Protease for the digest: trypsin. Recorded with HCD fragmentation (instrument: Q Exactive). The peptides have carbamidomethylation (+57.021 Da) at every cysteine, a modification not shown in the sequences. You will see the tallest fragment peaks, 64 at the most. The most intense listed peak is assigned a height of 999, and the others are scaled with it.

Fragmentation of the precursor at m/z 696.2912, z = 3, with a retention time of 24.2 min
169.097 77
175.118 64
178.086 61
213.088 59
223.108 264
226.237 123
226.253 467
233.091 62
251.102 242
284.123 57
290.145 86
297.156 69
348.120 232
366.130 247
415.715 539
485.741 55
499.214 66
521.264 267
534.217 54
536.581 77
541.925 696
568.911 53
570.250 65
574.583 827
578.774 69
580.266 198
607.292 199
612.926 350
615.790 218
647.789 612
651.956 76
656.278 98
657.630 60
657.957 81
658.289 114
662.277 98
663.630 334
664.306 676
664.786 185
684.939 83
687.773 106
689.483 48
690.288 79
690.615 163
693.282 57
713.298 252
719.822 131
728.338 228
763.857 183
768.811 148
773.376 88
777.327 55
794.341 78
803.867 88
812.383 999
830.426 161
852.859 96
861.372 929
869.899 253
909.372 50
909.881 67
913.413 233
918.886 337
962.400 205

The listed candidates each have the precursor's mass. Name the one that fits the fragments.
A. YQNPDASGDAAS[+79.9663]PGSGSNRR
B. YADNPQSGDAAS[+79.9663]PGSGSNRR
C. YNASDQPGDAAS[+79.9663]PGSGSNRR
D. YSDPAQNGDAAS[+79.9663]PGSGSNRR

(D)
The b and y ion matches total 7 for A, 7 for B, 7 for C and 15 for D.

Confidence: 99%
Assigned peaks:
int. PA 169.097
y1 175.118
int. DP 213.088
a2 223.108
b2-H2O 233.091
b2 251.102
int. DPA 284.123
int. PAQ 297.156
b3-H2O 348.120
b3 366.130
y8++ 415.715
y10-H3PO4++ 485.741
y9++ 499.214
y11-H3PO4++ 521.264
b5 534.217
y11++ 570.250
y17+++ 574.583
y12-H3PO4++ 578.774
y13-H3PO4++ 607.292
y18+++ 612.926
y13++ 656.278
b6 662.277
precursor-H3PO4+++ 663.630
y14-H3PO4++ 664.306
precursor-H2O+++ 690.288
precursor-NH3+++ 690.615
y14++ 713.298
y15-H3PO4++ 728.338
y16-H3PO4++ 763.857
y15-NH3++ 768.811
y15++ 777.327
y17-H3PO4++ 812.383
y8 830.426
y17-NH3++ 852.859
y17++ 861.372
y18-H3PO4++ 869.899
y18-H2O++ 909.881
y19-H3PO4++ 913.413
y18++ 918.886
y19++ 962.400